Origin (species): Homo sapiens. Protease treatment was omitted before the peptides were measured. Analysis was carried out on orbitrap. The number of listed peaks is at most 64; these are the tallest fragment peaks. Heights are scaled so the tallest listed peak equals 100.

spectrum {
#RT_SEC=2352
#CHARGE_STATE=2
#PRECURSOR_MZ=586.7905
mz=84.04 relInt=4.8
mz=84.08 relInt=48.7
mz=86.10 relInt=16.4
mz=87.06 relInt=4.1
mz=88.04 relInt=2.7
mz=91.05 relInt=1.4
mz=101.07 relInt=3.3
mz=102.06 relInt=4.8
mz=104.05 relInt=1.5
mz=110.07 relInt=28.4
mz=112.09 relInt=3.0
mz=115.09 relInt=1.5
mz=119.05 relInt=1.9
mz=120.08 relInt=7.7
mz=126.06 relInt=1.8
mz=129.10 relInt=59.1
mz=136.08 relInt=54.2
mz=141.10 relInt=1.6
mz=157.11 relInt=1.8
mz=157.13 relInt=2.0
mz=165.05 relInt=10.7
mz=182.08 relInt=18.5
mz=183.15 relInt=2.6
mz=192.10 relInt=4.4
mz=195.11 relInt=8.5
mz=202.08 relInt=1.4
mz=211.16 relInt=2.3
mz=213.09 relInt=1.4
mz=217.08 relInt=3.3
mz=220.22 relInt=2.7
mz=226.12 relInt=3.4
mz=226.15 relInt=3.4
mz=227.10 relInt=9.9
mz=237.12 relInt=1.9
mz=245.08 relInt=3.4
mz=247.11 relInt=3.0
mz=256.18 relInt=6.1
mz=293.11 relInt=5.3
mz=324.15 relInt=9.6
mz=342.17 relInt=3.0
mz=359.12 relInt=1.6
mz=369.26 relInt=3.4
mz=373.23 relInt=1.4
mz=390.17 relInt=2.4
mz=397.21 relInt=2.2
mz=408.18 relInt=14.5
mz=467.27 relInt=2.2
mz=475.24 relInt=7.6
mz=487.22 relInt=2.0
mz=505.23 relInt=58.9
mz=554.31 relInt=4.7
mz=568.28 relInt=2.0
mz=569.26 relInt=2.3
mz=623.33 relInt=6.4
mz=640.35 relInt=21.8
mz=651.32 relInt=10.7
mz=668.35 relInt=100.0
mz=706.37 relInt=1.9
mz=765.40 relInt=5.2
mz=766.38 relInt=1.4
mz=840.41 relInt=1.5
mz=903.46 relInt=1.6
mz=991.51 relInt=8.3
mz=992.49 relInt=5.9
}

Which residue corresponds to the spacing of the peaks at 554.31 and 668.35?
gap=114.04; residue=asparagine (N); residue mass=114.04

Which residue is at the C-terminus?
Residue: tyrosine (Y).

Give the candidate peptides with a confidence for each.
RVPNSNPPEY
Assignment confidence: almost certain, 99%
Lower-ranked matches: none in contention

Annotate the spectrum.
84.04 (imm(E-H2O)); 87.06 (imm(N)); 102.06 (imm(E)); 112.09 (imm(R-NH3)); 136.08 (imm(Y)); 182.08 (y1); 195.11 (int. PP); 202.08 (int. NS); 227.10 (int. PE); 256.18 (b2); 293.11 (y2-H2O); 324.15 (int. PPE); 390.17 (y3-H2O); 408.18 (y3); 467.27 (b4); 487.22 (y4-H2O); 505.23 (y4); 554.31 (b5); 640.35 (a6); 651.32 (b6-NH3); 668.35 (b6); 765.40 (b7)

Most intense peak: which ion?
m/z 668.35 is labelled b6, which refers to the first 6 residues (RVPNSN), charge 1+.